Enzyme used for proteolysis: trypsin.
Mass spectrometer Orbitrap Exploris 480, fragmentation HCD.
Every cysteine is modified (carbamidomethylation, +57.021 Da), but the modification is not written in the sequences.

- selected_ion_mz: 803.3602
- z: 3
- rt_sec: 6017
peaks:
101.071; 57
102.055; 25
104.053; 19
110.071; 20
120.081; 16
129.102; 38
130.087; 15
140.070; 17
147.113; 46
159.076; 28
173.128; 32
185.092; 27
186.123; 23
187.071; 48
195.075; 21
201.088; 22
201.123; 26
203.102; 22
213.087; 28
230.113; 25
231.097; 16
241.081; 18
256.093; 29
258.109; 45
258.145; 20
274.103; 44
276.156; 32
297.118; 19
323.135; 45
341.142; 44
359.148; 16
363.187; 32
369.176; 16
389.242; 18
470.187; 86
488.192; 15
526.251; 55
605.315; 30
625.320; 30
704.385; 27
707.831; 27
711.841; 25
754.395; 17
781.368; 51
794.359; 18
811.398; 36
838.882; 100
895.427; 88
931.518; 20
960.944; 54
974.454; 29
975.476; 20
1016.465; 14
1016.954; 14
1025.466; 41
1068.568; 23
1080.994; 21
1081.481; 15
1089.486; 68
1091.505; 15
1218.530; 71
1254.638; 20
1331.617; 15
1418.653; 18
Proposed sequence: ETQEMLDFCGEHNIVSEIEK
P(correct): 0.99
Modifications: only the fixed ones; Mass error: -3.5 ppm; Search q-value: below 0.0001; Residues whose order the peaks leave open: E1-T2, G10-E11, N13-I14, S16-E17
Explained peaks: 147.113 [y1] | 276.156 [y2] | 389.242 [y3] | 605.315 [y5] | 704.385 [y6] | 931.518 [y8] | 1068.568 [y9] | 1254.638 [y11] | 707.831 [y12^2+] | 781.368 [y13^2+] | 838.882 [y14^2+] | 895.427 [y15^2+] | 960.944 [y16^2+] | 1025.466 [y17^2+] | 1089.486 [y18^2+] | 231.097 [b2] | 488.192 [b4] | 129.102 [y1-H2O] | 130.087 [y1-NH3] | 258.145 [y2-H2O] | 1016.465 [y17-H2O^2+] | 1016.954 [y17-NH3^2+] | 1080.994 [y18-NH3^2+] | 213.087 [b2-H2O] | 341.142 [b3-H2O] | 470.187 [b4-H2O] | 102.055 [a1] | 203.102 [a2] | 159.076 [internal GE-CO] | 187.071 [internal GE] | 230.113 [internal TQ] | 258.109 [internal QE] | 101.071 [immonium Q] | 104.053 [immonium M] | 110.071 [immonium H] | 120.081 [immonium F]